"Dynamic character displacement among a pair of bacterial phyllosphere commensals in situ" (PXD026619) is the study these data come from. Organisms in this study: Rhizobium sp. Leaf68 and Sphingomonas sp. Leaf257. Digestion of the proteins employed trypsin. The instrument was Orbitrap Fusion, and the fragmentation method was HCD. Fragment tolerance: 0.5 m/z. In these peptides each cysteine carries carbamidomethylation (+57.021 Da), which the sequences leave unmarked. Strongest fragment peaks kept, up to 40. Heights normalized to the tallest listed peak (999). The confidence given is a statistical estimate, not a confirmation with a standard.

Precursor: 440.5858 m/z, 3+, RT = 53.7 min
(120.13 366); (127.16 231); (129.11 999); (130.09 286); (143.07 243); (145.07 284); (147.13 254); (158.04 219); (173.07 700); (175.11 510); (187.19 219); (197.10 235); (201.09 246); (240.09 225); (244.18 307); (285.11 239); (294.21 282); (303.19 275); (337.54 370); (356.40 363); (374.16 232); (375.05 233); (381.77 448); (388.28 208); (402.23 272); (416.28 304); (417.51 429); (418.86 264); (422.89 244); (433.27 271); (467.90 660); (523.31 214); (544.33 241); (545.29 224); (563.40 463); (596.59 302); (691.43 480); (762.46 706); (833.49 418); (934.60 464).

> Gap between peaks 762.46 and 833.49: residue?
The interval measures 71.03 and matches alanine (A), residue mass 71.04.

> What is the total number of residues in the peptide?
It contains 13 residues.

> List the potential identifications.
{"GAGSITAAQFLKR": "99%"}

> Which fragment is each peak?
120.13: F immonium
129.11: b2
158.04: a3 or y1-NH3
175.11: y1
244.18: b6^2+
285.11: y2-H2O
303.19: y2
381.77: y6^2+
416.28: y3
417.51: y7^2+
467.90: y8^2+
563.40: y4
596.59: y11^2+
691.43: y5
762.46: y6
833.49: y7
934.60: y8